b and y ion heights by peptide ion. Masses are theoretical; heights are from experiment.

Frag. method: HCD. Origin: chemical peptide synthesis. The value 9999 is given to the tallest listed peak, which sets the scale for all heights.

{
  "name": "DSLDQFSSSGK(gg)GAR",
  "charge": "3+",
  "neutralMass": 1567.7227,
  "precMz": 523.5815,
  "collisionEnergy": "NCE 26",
  "productMz": [627.297, 683.839, 863.433, 505.754, 203.066, 776.401, 1010.501, 602.337, 689.369, 303.178, 569.784, 432.220, 388.704, 301.672, 345.188, 431.177, 175.119, 545.315, 559.236, 316.150, 246.156, 706.304, 273.161],
  "intensity": [9999, 5800, 4399, 3798, 3100, 2700, 2600, 2400, 2300, 2099, 1999, 1800, 1100, 900, 800, 700, 500, 500, 500, 400, 300, 300, 200],
  "annotation": ["y11++", "y12++", "y8", "y9++", "b2", "y7", "y9", "y5", "y6", "y3", "y10++", "y8++", "y7++", "y5++", "y6++", "b4", "y1", "y4", "b5", "b3", "y2", "b6", "y4++"]
}

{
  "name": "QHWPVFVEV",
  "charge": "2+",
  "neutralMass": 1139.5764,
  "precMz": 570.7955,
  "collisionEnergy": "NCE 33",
  "productMz": [452.204, 795.394, 266.125, 648.325, 118.086, 894.462, 549.257],
  "intensity": [9999, 8651, 6152, 5385, 4614, 3076, 961],
  "annotation": ["b3", "b6", "b2", "b5", "y1", "b7", "b4"]
}

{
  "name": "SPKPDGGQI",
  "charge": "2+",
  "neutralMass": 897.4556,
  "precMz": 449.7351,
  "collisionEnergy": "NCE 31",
  "productMz": [767.368, 639.310, 132.102, 582.288, 185.092, 313.187, 320.158, 384.188, 525.267, 714.378, 406.219, 586.283, 291.648],
  "intensity": [9999, 9301, 7499, 3200, 2500, 2400, 1700, 1500, 1500, 1100, 600, 500, 400],
  "annotation": ["b8", "b7", "y1", "b6", "b2", "b3", "b7++", "b8++", "b5", "y7", "y8++", "y6", "b6++"]
}

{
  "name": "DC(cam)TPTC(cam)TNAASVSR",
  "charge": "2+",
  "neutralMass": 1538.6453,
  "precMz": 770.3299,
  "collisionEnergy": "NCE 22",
  "productMz": [582.277, 1163.547, 632.801, 377.113, 276.065, 1264.595, 448.251, 262.151, 805.416, 965.447, 704.369, 519.289, 1066.495, 1092.408, 361.219, 590.326, 1021.371, 175.119, 575.213, 735.244, 836.291, 1278.509, 712.816, 950.334, 1179.441],
  "intensity": [9999, 9101, 4599, 2400, 1600, 1600, 1100, 1000, 1000, 900, 700, 600, 500, 500, 400, 400, 400, 200, 200, 200, 200, 200, 100, 100, 100],
  "annotation": ["y11++", "y11", "y12++", "b3", "b2", "y12", "y4", "y2", "y8", "y9", "y7", "y5", "y10", "b10", "y3", "y6", "b9", "y1", "b5", "b6", "b7", "b12", "y13++", "b8", "b11"]
}

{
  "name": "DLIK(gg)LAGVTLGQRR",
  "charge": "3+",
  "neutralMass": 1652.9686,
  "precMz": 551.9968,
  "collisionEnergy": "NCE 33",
  "productMz": [656.894, 535.825, 713.436, 479.283, 229.118, 443.764, 175.119, 662.385, 342.202, 629.384, 584.340],
  "intensity": [9999, 6699, 5200, 3000, 1800, 900, 300, 300, 200, 200, 100],
  "annotation": ["y11++", "y10++", "y12++", "y9++", "b2", "y8++", "y1", "b12++", "b3", "y5", "b4"]
}

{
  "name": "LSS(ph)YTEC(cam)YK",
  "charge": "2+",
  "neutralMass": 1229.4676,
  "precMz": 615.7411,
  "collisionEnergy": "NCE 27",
  "productMz": [700.297, 201.123, 863.360, 1030.359, 1117.391, 599.249, 470.207, 147.113, 310.176],
  "intensity": [9999, 7699, 6699, 6498, 5400, 4399, 3601, 3401, 1500],
  "annotation": ["y5", "b2", "y6", "y7", "y8", "y4", "y3", "y1", "y2"]
}

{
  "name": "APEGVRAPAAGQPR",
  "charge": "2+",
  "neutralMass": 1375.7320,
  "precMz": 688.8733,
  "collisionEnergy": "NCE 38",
  "productMz": [540.307, 696.379, 767.416, 1105.575, 169.097, 610.331, 977.516, 175.119, 272.172, 653.355, 681.368, 355.161, 462.262, 454.230, 849.458, 920.495, 298.140, 599.326, 457.252, 528.289, 604.828, 460.751, 489.262, 348.693, 400.230, 778.421],
  "intensity": [9999, 9398, 5698, 5600, 2500, 2500, 2400, 2300, 2300, 1800, 1400, 1300, 1200, 1000, 1000, 1000, 900, 700, 600, 600, 600, 300, 300, 200, 200, 200],
  "annotation": ["y11++", "y7", "y8", "b12", "b2", "b6", "b11", "y1", "y2", "y13++", "b7", "b4", "y9++", "b5", "b9", "b10", "b3", "y6", "y4", "y5", "y12++", "b10++", "b11++", "y7++", "y3", "b8"]
}

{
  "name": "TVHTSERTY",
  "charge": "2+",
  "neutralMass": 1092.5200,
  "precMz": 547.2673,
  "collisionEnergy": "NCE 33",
  "productMz": [447.209, 756.352, 893.411, 655.305, 338.182, 439.230, 201.123, 496.743, 182.081, 283.129, 456.730, 568.273],
  "intensity": [9999, 7499, 4099, 3000, 1899, 600, 400, 400, 300, 200, 200, 200],
  "annotation": ["y7++", "y6", "y7", "y5", "b3", "y3", "b2", "y8++", "y1", "y2", "b8++", "y4"]
}